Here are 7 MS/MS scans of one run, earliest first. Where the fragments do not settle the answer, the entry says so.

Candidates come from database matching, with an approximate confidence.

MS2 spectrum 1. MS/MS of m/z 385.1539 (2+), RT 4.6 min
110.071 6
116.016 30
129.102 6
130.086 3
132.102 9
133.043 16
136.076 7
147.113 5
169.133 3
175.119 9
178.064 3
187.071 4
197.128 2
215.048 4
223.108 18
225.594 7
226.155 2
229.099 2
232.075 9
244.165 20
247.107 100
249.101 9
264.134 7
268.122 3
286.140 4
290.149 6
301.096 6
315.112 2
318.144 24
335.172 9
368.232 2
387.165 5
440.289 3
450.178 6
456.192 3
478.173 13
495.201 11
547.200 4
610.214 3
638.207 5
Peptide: no reliable match

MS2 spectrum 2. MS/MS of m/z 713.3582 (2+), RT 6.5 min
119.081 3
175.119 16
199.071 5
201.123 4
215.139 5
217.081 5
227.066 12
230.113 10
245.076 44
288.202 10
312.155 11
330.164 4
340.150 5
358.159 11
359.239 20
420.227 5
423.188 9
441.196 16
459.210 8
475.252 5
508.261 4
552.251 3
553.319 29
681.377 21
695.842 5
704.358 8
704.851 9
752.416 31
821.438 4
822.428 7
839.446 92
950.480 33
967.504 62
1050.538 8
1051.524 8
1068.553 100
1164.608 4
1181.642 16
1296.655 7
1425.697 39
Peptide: none found

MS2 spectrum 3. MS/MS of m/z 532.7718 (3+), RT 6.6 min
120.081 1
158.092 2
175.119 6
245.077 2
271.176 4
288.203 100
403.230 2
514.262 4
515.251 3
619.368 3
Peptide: none found

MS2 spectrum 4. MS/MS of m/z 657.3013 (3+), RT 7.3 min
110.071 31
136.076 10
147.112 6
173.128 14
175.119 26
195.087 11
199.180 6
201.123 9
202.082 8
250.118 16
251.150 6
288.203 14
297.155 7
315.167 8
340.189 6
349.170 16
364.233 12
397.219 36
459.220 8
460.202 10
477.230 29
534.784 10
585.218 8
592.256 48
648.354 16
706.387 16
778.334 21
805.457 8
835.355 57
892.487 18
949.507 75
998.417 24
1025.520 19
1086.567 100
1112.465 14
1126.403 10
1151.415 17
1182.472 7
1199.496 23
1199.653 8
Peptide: none found

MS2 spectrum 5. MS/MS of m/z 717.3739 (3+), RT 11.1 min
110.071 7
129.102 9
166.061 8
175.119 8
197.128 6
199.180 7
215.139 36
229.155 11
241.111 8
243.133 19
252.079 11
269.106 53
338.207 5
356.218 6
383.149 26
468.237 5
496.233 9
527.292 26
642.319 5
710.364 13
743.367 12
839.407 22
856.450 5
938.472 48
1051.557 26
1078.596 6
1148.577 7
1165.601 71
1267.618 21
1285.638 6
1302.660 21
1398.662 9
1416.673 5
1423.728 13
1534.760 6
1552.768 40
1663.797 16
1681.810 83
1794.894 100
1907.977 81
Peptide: not identified

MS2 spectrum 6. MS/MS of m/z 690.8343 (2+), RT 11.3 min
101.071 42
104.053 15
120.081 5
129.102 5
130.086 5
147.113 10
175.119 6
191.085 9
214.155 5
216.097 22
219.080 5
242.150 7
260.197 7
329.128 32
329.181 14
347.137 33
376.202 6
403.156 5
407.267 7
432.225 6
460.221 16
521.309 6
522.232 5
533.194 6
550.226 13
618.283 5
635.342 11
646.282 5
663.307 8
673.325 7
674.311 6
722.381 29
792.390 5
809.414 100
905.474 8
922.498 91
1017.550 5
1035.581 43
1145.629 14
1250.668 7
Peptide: unidentified

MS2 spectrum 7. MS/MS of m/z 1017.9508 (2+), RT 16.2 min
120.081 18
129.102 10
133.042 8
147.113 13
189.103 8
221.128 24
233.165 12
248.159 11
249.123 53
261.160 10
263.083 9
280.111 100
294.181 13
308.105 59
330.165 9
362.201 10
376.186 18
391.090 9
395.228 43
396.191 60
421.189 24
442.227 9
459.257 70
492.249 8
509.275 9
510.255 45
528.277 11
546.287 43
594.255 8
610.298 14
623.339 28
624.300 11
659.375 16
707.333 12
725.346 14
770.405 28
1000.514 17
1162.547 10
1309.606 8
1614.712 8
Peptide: unassigned

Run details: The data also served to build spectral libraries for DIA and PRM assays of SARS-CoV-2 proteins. The enzyme used for digestion was trypsin. Tandem mass spectra were obtained on Orbitrap Fusion Lumos.